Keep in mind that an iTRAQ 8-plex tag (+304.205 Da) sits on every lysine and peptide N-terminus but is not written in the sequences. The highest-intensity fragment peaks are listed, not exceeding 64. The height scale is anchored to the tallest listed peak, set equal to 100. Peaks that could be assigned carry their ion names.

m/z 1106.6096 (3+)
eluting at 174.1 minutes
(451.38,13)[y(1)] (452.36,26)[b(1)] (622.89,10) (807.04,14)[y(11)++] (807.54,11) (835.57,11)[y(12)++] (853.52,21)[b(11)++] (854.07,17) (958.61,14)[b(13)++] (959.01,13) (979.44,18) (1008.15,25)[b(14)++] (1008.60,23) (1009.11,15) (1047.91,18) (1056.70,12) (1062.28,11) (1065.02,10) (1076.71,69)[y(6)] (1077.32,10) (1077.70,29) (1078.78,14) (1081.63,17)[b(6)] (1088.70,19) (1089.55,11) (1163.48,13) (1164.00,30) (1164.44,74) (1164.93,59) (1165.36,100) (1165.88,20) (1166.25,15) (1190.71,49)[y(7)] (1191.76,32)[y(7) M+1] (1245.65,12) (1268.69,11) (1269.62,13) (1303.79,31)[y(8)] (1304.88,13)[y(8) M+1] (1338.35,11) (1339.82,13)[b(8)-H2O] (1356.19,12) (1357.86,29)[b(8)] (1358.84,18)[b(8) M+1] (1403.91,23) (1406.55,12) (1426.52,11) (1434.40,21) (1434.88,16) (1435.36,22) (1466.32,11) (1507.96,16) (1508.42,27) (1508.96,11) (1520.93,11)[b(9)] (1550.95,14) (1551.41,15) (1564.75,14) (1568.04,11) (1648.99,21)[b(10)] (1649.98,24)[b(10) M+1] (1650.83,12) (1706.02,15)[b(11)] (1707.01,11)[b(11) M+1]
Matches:
  FPQYLQYLYQGPIVLNPWDQVK - high
Modifications: only the fixed ones | Elemental formula: C146[13C]14H237N35[15N]2O39 | Theoretical neutral mass: 3316.8110 Da | Precursor error: -1.2 ppm | Intensity explained: 36% | Bonds covered: 11 of 21 | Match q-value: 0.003 | Source protein: Alpha-S2-casein (CSN1S2, P02663) | Residues: 107-128 | Precursor neutral mass: 3316.807 Da

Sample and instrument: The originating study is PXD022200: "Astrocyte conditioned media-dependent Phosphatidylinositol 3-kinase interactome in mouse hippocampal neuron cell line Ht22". Organism of origin: Mus musculus. Sample conditions: strain: Ht22; material: cells; extract: PI3K p85 immunoprecipitate; mixed channels: astrocyte conditioned media x3, cell-free media x3, blocking-peptide negative control. The protein sample was treated with trypsin for digestion. Spectra were acquired by CID fragmentation; the instrument was Orbitrap Fusion. Expect fragment mass errors of up to 0.5 m/z.